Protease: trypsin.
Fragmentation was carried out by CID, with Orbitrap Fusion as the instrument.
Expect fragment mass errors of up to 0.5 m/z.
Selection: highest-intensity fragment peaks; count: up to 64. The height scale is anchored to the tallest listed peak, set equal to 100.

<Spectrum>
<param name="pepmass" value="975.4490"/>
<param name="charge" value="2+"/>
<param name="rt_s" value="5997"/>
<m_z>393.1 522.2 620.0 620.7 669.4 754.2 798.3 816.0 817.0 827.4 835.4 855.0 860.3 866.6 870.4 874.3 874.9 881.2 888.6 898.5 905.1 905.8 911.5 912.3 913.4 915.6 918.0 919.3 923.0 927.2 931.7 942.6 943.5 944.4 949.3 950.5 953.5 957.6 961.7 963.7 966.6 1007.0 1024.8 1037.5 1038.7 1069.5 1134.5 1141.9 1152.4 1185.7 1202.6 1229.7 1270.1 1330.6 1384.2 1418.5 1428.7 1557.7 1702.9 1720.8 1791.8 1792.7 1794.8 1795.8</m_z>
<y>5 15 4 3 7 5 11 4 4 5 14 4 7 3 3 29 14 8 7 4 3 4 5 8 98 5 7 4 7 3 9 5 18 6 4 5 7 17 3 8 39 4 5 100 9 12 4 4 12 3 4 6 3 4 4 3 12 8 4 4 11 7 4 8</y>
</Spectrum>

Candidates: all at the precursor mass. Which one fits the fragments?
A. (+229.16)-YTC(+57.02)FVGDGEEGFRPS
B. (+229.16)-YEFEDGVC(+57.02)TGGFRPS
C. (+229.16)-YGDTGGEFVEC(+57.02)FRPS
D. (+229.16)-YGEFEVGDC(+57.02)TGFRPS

B
Matched b and y ions stand at 5 for A, 16 for B, 4 for C and 5 for D.

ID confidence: 0.99
Peaks accounted for:
ion	m/z
y8+	881.2
y10+	1037.5
y11+	1152.4
y13+	1428.7
y14+	1557.7
b1+	393.1
b2+	522.2
b3+	669.4
b4+	798.3
b5+	913.4
b7+	1069.5
b8+	1229.7
b9+	1330.6
b13++	874.3
y11-H2O+	1134.5
a6+	942.6
p-H2O++	966.6
y10+ iso1	1038.7